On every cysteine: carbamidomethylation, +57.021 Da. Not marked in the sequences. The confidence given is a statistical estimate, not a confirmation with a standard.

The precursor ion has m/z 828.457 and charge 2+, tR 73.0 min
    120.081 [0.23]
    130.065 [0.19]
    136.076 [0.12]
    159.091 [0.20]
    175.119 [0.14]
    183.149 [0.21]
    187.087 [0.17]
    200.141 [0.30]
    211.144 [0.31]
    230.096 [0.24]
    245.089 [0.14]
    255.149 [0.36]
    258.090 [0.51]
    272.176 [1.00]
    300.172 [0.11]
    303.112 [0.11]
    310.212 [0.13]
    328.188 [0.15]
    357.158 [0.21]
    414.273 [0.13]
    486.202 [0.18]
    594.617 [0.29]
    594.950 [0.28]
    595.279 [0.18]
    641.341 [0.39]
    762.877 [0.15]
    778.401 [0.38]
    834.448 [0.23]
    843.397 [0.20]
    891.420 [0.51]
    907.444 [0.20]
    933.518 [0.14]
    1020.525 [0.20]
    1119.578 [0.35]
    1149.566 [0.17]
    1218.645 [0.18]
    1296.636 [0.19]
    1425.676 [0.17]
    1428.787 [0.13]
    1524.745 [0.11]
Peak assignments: 175.119: y1 | 834.448: y8 | 933.518: y9 | 1119.578: y11 | 1218.645: y12 | 1428.787: y14 | 200.141: a2 | 120.081: F immonium
First choice: NLPLVGEVGFGADLVR, 0.90
Monoisotopic mass: 1654.9043 Da
Explained intensity: 18%
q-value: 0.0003

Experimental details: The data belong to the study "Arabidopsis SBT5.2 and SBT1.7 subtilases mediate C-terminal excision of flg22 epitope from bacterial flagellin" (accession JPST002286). Sample details: organism: Arabidopsis thaliana; strain: Columbia; material: leaf apoplastic fluid; genotype: wild type; extract: Lys-C/trypsin digest. Digest: trypsin. Instrument: Q Exactive, HCD.